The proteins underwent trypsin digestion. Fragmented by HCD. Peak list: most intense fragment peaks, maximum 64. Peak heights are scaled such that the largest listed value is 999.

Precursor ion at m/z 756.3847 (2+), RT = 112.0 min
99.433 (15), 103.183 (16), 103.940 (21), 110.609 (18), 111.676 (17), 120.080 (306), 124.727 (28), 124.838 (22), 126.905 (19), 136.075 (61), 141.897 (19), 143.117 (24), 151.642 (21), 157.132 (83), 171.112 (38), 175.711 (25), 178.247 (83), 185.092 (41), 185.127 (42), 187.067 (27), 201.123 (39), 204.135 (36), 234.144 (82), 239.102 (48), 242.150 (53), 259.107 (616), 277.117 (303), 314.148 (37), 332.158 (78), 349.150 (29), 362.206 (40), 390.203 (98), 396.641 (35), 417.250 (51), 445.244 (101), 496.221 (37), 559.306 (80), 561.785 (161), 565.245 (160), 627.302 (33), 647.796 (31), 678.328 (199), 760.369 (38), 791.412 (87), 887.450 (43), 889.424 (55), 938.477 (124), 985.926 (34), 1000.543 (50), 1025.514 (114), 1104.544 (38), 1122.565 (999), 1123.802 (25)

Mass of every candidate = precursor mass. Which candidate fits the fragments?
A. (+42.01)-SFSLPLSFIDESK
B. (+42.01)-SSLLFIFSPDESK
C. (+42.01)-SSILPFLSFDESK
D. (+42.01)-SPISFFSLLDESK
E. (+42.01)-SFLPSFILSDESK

Option E: (+42.01)-SFLPSFILSDESK. Matched b and y ions stand at 3 for A, 1 for B, 1 for C, 3 for D and 10 for E.

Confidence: high
What each peak is: imm. F at 120.08; int. PS at 185.09; int. LS at 201.12; y2 at 234.14; b2-H2O at 259.11; b2 at 277.12; int. PSF-H2O at 314.15; int. PSF at 332.16; a3 at 362.21; b3 at 390.20; int. FLPS at 445.24; y10 2+ at 561.79; y5 at 565.25; y6 at 678.33; y7 at 791.41; y8 at 938.48; y9 at 1025.51; y10-H2O at 1104.54; y10 at 1122.57